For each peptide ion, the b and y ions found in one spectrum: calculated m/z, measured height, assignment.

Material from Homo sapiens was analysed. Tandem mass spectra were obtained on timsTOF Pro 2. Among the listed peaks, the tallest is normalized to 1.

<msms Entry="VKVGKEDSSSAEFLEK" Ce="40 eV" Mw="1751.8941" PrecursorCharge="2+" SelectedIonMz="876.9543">
<mz>228.171 276.155 536.308 1017.521 997.484 1112.511 389.239 1369.648 384.261 1364.669 327.239 641.398 1426.670 756.425 512.355 665.350 1217.601 1241.553 1525.738</mz>
<h>1.00 0.66 0.52 0.44 0.41 0.41 0.39 0.30 0.28 0.24 0.23 0.21 0.19 0.12 0.10 0.10 0.09 0.09 0.09</h>
<label>"b2" "y2" "y4" "b10" "y9" "y10" "y3" "y12" "b4" "b13" "b3" "b6" "y13" "b7" "b5" "y5" "b12" "y11" "y14"</label>
</msms>

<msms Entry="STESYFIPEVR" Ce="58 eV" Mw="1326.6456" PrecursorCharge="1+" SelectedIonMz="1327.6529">
<mz>760.435 1010.531 274.187 500.283 613.367 715.293</mz>
<h>1.00 0.95 0.82 0.64 0.57 0.55</h>
<label>"y6" "y8" "y2" "y4" "y5" "b6"</label>
</msms>

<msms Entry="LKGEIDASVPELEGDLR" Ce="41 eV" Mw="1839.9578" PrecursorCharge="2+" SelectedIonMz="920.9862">
<mz>541.334 913.499 428.250 242.186 1599.786 656.361 1114.574 727.398 702.378 1139.594 1300.638 1010.552 928.473 814.430 1027.542 1185.611 288.203 589.294 1413.722</mz>
<h>1.00 0.72 0.64 0.61 0.58 0.56 0.48 0.46 0.44 0.44 0.44 0.42 0.40 0.33 0.33 0.33 0.27 0.12 0.11</h>
<label>"b5" "b9" "b4" "b2" "y15" "b6" "y10" "b7" "y6" "b11" "y12" "b10" "y8" "b8" "y9" "y11" "y2" "y5" "y13"</label>
</msms>